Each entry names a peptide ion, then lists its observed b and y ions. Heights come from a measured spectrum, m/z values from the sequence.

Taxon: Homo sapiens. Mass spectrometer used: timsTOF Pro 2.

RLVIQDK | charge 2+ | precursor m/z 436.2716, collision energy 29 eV
262.140 | 731 y2
369.261 | 158 b3
390.198 | 421 y3
482.345 | 541 b4
503.282 | 452 y4
610.404 | 579 b5
725.430 | 999 b6

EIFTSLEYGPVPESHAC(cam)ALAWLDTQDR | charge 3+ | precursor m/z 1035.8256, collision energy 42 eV
290.146 | 833 y2
390.202 | 833 b3
491.250 | 616 b4
519.252 | 416 y4
578.282 | 599 b5
634.279 | 391 y5
691.366 | 949 b6
747.363 | 558 y6
820.409 | 724 b7
822.383 | 608 y14^2+
879.423 | 682 b16^2+
886.905 | 758 y15^2+
933.442 | 75 y7
935.431 | 724 y16^2+
983.472 | 524 b8
1004.480 | 400 y8
1033.492 | 916 y18^2+
1040.494 | 524 b9
1051.499 | 924 b19^2+
1062.002 | 641 y19^2+
1087.017 | 841 b20^2+
1117.564 | 308 y9
1137.546 | 233 b10
1143.534 | 999 y20^2+
1208.055 | 608 y21^2+
1236.599 | 500 b22^2+
1236.615 | 300 b11
1264.597 | 200 y22^2+
1308.113 | 849 y23^2+
1358.637 | 341 y24^2+
1432.171 | 308 y25^2+

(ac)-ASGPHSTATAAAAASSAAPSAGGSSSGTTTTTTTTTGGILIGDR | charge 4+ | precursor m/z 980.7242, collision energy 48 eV
347.167 | 538 y3
460.251 | 325 y4
462.215 | 502 b10^2+
533.252 | 585 b12^2+
568.770 | 620 b13^2+
573.336 | 349 y5
604.289 | 821 b14^2+
647.805 | 692 b15^2+
680.300 | 603 b7
686.420 | 219 y6
726.839 | 620 b17^2+
743.441 | 414 y7
751.337 | 313 b8
754.402 | 999 y15^2+
800.462 | 325 y8
852.385 | 225 b9
901.510 | 390 y9
923.422 | 290 b10
990.456 | 337 b24^2+
994.459 | 514 b11
1002.558 | 556 y10
1103.605 | 148 y11
1136.533 | 301 b13
1199.091 | 319 y26^2+
1204.653 | 449 y12
1207.570 | 260 b14
1234.609 | 331 y27^2+

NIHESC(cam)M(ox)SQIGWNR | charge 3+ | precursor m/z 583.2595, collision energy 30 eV
488.187 | 707 b8^2+
494.236 | 61 b4
532.263 | 408 y4
552.216 | 734 b9^2+
645.347 | 924 y5
741.298 | 999 b6
760.822 | 584 y12^2+
773.405 | 150 y6
860.437 | 408 y7
888.334 | 517 b7
975.366 | 449 b8

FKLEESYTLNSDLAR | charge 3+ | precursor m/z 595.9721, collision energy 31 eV
246.156 | 275 y2
276.171 | 206 b2
338.175 | 219 y6^2+
359.240 | 515 y3
367.690 | 408 b6^2+
389.255 | 249 b3
394.717 | 63 y7^2+
445.241 | 388 y8^2+
449.221 | 408 b7^2+
474.267 | 594 y4
499.745 | 395 b8^2+
518.297 | 183 b4
556.287 | 402 b9^2+
561.299 | 651 y5
570.288 | 209 y10^2+
613.309 | 408 b10^2+
647.340 | 123 b5
675.342 | 999 y6
714.338 | 196 b12^2+
734.372 | 216 b6
788.426 | 461 y7
819.920 | 183 y14^2+
889.474 | 202 y8
897.435 | 395 b7
998.483 | 212 b8
1052.537 | 149 y9
1111.567 | 116 b9
1139.569 | 199 y10

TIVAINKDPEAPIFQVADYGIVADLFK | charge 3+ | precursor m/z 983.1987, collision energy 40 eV
294.181 | 278 y2
314.207 | 640 b3
385.245 | 318 b4
407.265 | 210 y3
498.329 | 250 b5
522.292 | 532 y4
541.298 | 544 b10^2+
576.817 | 447 b11^2+
593.329 | 383 y5
612.372 | 282 b6
625.343 | 999 b12^2+
655.853 | 370 y12^2+
681.885 | 495 b13^2+
692.398 | 415 y6
719.882 | 302 y13^2+
740.466 | 201 b7
755.419 | 262 b14^2+
793.417 | 330 y14^2+
805.482 | 254 y7
819.448 | 483 b15^2+
855.493 | 314 b8
862.503 | 383 y8
868.983 | 568 b16^2+
898.485 | 399 y16^2+
904.501 | 367 b17^2+
934.004 | 290 y17^2+
952.546 | 85 b9
962.015 | 588 b18^2+
998.525 | 197 y18^2+
1025.567 | 266 y9
1043.546 | 250 b19^2+
1047.051 | 262 y19^2+
1072.057 | 415 b20^2+
1081.589 | 282 b10
1104.565 | 165 y20^2+
1128.599 | 246 b21^2+
1140.594 | 431 y10
1152.626 | 556 b11
1178.133 | 205 b22^2+
1211.631 | 548 y11
1213.652 | 193 b23^2+
1225.634 | 242 y22^2+
1282.176 | 274 y23^2+
1310.699 | 230 y12
1317.694 | 270 y24^2+
1362.763 | 205 b13
1423.771 | 141 y26^2+
1438.758 | 286 y13
1509.831 | 234 b14
1585.826 | 161 y14

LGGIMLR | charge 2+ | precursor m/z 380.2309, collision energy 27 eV
228.134 | 153 b3
288.203 | 149 y2
341.218 | 130 b4
419.243 | 122 y3
646.370 | 999 y6

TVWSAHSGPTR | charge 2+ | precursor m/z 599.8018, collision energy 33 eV
387.203 | 999 b3
517.273 | 442 y5
654.332 | 463 y6
682.331 | 105 b6
725.369 | 305 y7
812.401 | 967 y8
998.480 | 683 y9
1024.485 | 452 b10

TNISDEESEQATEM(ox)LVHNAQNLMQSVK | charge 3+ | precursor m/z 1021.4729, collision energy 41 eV
216.098 | 677 b2
329.182 | 919 b3
333.213 | 781 y3
416.214 | 717 b4
461.272 | 669 y4
531.241 | 451 b5
660.284 | 926 b6
789.326 | 516 b7
814.916 | 822 y14^2+
819.439 | 306 y7
876.358 | 475 b8
879.437 | 741 y15^2+
929.961 | 491 y16^2+
965.480 | 338 y17^2+
965.920 | 862 b17^2+
1005.401 | 677 b9
1018.535 | 346 y9
1022.942 | 161 b18^2+
1029.509 | 483 y18^2+
1094.030 | 540 y19^2+
1132.578 | 153 y10
1133.459 | 894 b10
1137.546 | 798 y20^2+
1202.068 | 717 y21^2+
1204.496 | 306 b11
1266.589 | 483 y22^2+
1269.637 | 467 y11
1324.102 | 894 y23^2+
1367.618 | 999 y24^2+
1368.705 | 72 y12
1424.160 | 516 y25^2+

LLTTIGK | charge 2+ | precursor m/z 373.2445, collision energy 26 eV
204.134 | 321 y2
317.218 | 477 y3
418.266 | 184 y4
429.271 | 511 b4
519.314 | 999 y5
632.398 | 603 y6